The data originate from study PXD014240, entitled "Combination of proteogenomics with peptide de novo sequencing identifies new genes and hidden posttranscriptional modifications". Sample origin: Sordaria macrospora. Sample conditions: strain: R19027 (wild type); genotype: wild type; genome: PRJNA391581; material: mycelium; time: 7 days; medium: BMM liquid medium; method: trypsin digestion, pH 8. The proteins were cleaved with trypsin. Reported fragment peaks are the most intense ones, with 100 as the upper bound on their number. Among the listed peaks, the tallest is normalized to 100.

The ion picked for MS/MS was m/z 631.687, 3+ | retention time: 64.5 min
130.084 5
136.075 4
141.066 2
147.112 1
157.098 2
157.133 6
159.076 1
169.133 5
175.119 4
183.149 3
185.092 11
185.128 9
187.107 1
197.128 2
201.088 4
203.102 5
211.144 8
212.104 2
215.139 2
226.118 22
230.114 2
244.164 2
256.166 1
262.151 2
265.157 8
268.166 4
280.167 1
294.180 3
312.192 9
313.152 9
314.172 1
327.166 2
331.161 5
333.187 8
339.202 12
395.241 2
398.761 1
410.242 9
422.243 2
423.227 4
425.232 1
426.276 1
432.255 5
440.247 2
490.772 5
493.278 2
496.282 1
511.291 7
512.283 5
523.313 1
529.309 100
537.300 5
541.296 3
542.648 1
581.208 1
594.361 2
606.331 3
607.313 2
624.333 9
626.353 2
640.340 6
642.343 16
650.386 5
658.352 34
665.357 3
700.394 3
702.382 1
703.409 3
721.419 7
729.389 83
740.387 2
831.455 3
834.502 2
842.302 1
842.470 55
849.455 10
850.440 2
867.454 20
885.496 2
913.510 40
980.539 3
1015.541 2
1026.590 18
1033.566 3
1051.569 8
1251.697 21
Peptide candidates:
* TTQPLTPQLALAEPVASR: 99%
Theoretical neutral mass: 1892.0367 Da; Intensity explained: 88%; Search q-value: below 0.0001; Protein match: CAP-Gly domain-containing protein (SMACR_00349, A0A8S8ZFD3)
Fragment annotation: 141.066 = int. AS-H2O, 157.133 = int. LA-CO, 159.076 = int. AS, 169.133 = int. PV-CO, 175.119 = y1, 183.149 = int. PL-CO, 185.092 = b2-H2O, 185.128 = int. LA, 197.128 = int. PV, 201.088 = int. AE, 203.102 = b2, 211.144 = int. PL, 212.104 = int. TQ-H2O, 215.139 = int. LT, 226.118 = int. QP, 230.114 = int. TQ, 256.166 = int. ALA, 262.151 = y2, 265.157 = y5(2+), 268.166 = int. PVA, 294.180 = int. PLT-H2O, 312.192 = int. PLT, 313.152 = b3-H2O, 314.172 = int. LAE, 327.166 = int. TQP, 331.161 = b3, 333.187 = y3, 339.202 = int. QPL, 410.242 = int. PQLA, 432.255 = y4, 440.247 = int. TQPL, 511.291 = y5-H2O, 512.283 = y5-NH3, 529.309 = y5, 537.300 = int. PLTPQ, 541.296 = b5, 594.361 = int. PQLALA, 624.333 = b6-H2O, 626.353 = y12(2+), 640.340 = y6-H2O, 642.343 = b6, 650.386 = int. PLTPQL, 658.352 = y6, 729.389 = y7, 842.470 = y8, 867.454 = b8, 913.510 = y9, 980.539 = b9, 1026.590 = y10, 1033.566 = b10-H2O, 1051.569 = b10, 1251.697 = y12